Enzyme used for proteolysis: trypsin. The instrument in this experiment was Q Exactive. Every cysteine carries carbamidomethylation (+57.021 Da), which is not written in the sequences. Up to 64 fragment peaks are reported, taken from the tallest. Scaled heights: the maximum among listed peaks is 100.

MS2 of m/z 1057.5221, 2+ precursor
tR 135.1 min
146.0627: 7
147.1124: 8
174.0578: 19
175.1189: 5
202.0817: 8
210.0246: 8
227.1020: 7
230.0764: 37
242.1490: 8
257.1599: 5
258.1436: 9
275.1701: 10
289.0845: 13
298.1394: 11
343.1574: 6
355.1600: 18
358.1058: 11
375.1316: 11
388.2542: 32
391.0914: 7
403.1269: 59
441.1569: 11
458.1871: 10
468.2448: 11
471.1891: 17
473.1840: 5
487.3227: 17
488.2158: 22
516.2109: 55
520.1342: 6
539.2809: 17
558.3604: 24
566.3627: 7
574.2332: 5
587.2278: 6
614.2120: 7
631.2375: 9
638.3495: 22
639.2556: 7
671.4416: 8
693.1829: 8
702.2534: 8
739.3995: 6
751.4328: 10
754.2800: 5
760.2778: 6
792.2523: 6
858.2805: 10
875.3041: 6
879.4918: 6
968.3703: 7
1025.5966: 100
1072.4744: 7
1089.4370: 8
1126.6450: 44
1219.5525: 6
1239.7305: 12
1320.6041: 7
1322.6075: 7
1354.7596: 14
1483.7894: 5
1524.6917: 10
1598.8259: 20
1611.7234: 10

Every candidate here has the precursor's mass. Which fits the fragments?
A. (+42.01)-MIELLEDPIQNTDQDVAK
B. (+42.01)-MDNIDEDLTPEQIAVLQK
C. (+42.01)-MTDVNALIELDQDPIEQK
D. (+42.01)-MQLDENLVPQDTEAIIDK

The peptide is (+42.01)-MDNIDEDLTPEQIAVLQK (B).

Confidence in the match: high, 99%
Annotated peaks:
1025.5966  y9
403.1269  b3
516.2109  b4
1126.6450  y10
230.0764  DN internal
388.2542  y3
558.3604  y5
488.2158  a4
638.3495  PEQIAV internal
1598.8259  y14
174.0578  b1
355.1600  PEQ internal
487.3227  y4
539.2809  PEQIA internal
1354.7596  y12
289.0845  b2
1239.7305  y11
468.2448  PEQI internal
375.1316  a3
858.2805  b7-NH3
275.1701  y2
458.1871  DNID internal
631.2375  b5
258.1436  y2-NH3
1089.4370  b9
202.0817  DN-CO internal
671.4416  y6
147.1124  y1
242.1490  QI internal
146.0627  a1
227.1020  PE internal
614.2120  b5-NH3
760.2778  b6
343.1574  DNI internal
875.3041  b7
473.1840  IDED internal
1483.7894  y13
257.1599  y2-H2O